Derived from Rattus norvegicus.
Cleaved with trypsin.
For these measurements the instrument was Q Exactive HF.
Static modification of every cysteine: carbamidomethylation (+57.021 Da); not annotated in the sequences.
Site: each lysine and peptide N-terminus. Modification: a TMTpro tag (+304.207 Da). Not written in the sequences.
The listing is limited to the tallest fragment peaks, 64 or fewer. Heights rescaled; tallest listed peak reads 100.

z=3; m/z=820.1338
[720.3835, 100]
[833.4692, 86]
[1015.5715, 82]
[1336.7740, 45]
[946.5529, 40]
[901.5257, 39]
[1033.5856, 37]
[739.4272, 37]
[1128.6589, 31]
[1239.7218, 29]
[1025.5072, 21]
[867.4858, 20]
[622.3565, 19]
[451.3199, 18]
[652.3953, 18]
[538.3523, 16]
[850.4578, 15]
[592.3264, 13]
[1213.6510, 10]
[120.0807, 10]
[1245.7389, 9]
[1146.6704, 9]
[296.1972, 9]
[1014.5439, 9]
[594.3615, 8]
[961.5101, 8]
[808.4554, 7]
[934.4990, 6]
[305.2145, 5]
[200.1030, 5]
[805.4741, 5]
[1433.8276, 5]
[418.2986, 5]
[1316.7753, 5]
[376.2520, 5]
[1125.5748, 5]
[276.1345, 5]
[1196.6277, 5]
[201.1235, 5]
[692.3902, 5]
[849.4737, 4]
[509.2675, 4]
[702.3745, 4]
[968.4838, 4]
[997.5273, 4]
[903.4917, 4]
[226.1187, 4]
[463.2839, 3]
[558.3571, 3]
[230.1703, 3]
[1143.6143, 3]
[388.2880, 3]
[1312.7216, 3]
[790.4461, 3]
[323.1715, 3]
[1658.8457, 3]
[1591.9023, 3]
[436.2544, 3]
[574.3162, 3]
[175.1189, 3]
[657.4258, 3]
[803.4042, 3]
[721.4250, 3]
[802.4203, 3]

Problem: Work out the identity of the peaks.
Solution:
451.3199 y1 +K
538.3523 y2 +S
652.3953 y3 +N
739.4272 y4 +S
867.4858 y5 +Q
1213.6510 y8 +AQF
1312.7216 y9 +V
376.2520 b1 +A
463.2839 b2 +S
592.3264 b3 +E
720.3835 b4 +Q
833.4692 b5 +I
946.5529 b6 +L
1033.5856 b7 +S
1146.6704 b8 +L
1245.7389 b9 +V
1316.7753 b10 +A
1591.9023 b12 +QF
849.4737 y5-H2O
850.4578 y5-NH3
997.5273 y6-NH3
1196.6277 y8-NH3
574.3162 b3-H2O
702.3745 b4-H2O
1015.5715 b7-H2O
1128.6589 b8-H2O
692.3902 a4
805.4741 a5
200.1030 internal AQ
201.1235 internal LS
276.1345 internal QF
120.0807 F immonium
305.2145 intact tag

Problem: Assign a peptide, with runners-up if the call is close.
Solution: ASEQILSLVAQFQSNSK (very strong)

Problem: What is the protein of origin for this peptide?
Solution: Malonyl-CoA decarboxylase, mitochondrial (Mlycd, Q920F5), residues 475 to 491.